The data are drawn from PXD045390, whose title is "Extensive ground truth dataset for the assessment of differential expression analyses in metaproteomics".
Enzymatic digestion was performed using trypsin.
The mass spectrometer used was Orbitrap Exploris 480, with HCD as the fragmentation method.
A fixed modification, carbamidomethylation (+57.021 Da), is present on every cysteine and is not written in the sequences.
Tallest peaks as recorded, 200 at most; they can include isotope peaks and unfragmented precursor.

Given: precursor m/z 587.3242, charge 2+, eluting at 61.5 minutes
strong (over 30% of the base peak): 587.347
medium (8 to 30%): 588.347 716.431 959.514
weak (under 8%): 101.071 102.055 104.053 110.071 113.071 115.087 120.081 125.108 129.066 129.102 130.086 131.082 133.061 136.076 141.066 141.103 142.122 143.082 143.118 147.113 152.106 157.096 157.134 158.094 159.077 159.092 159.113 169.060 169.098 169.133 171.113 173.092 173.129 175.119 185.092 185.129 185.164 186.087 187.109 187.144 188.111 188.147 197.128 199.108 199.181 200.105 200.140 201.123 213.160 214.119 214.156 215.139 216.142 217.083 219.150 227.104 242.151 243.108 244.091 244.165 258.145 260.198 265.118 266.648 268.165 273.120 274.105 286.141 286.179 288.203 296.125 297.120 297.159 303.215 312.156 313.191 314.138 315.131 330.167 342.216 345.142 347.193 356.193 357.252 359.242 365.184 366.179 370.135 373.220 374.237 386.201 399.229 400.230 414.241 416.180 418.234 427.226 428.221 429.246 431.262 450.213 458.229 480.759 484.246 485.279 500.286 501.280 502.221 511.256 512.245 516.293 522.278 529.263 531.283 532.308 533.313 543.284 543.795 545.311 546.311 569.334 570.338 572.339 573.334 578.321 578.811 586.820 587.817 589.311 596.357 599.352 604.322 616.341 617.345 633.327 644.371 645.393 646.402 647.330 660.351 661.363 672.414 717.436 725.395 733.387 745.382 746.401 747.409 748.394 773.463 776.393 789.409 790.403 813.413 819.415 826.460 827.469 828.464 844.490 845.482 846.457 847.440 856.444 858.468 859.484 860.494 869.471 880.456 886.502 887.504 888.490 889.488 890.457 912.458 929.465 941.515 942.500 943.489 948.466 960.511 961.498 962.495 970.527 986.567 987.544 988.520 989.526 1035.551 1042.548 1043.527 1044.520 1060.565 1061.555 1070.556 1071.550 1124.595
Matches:
#1 LTDQALTGNLK	very strong, 99%
Molecular formula: C50H88N14O18 | Precursor error: -5.3 ppm | Neutral mass: 1172.634 Da
Fragment matches: 959.514 is y9+, 716.431 is y7+, 187.144 is a2+, 645.393 is y6+, 532.308 is y5+, 960.511 is y9+ isotope, 215.139 is b2+, 101.071 is imm Q, 129.102 is y1-H2O+, 1060.565 is y10+, 147.113 is y1+, 431.262 is y4+, 844.490 is y8+, 197.128 is b2-H2O+, 315.131 is int. DQA, 827.469 is y8-NH3+, 717.436 is y7+ isotope, 529.263 is b5+, 646.402 is y6+ isotope, 386.201 is int. LTGN, 312.156 is b3-H2O+, 533.313 is y5+ isotope, 273.120 is int. TGN, 416.180 is int. TDQA, 578.321 is precursor-H2O++, 942.500 is y9-NH3+, 130.086 is y1-NH3+, 458.229 is b4+, 345.142 is int. TDQ, 330.167 is b3+, 260.198 is y2+, 511.256 is b5-H2O+, 414.241 is y4-NH3+, 188.147 is a2+ isotope, 258.145 is y5-NH3++, 216.142 is b2+ isotope, 578.811 is precursor-NH3++, 522.278 is y10-NH3++, 941.515 is y9-H2O+, 1042.548 is y10-H2O+, 374.237 is y3+, 1043.527 is y10-NH3+
Looks chimeric with: SVVNTVGGTPLK, 2+, precursor 586.34. Ions: 187.109 is b2+, 286.179 is b3+, 357.252 is y3+, 572.339 is y6+, 886.502 is y9+